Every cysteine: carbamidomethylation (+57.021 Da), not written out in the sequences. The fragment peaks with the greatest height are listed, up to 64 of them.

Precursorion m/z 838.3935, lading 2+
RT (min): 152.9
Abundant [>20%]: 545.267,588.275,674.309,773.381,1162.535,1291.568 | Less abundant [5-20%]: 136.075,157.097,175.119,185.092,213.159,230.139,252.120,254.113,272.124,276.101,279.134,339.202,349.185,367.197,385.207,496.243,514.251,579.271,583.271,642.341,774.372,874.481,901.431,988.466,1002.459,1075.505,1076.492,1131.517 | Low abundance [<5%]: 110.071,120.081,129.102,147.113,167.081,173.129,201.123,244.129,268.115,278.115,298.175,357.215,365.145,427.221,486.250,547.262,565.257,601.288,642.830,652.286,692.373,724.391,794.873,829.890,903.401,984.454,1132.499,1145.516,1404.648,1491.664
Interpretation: SPSLESSSQVEPGTDR
How sure: confident, 99%
Calculated mass: 1674.7697 Da; Explained intensity: 70%
Peak annotations: y1 +R at 175.119 | y5 at 545.267 | y6 +E at 674.309 | y7 +V at 773.381 | y8 +Q at 901.431 | y9 +S at 988.466 | y10 +S at 1075.505 | y11 +S at 1162.535 | y12 +E at 1291.568 | y13 +L at 1404.648 | y14 +S at 1491.664 | y15++ +P at 794.873 | b2 +SP at 185.092 | b3 +S at 272.124 | b4 +L at 385.207 | b5 +E at 514.251 | b6 +S at 601.288 | b9 +SSQ at 903.401 | b10 +V at 1002.459 | b11 +E at 1131.517 | y11-NH3 at 1145.516 | b2-H2O at 167.081 | b3-H2O at 254.113 | b4-H2O at 367.197 | b5-H2O at 496.243 | b6-H2O at 583.271 | b10-H2O at 984.454 | a2 at 157.097 | a3 at 244.129 | a4 at 357.215 | precursor-NH3++ at 829.890 | internal SL-CO at 173.129 | internal SL at 201.123 | internal PSL at 298.175 | internal PSLE at 427.221

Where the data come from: The sample is from Homo sapiens. Recorded for this sample: extract: multidrug inhibitor bead kinase enrichment; method: 2 m monolithic silica-C18 column, Q Exactive. Fragmentation mode: HCD.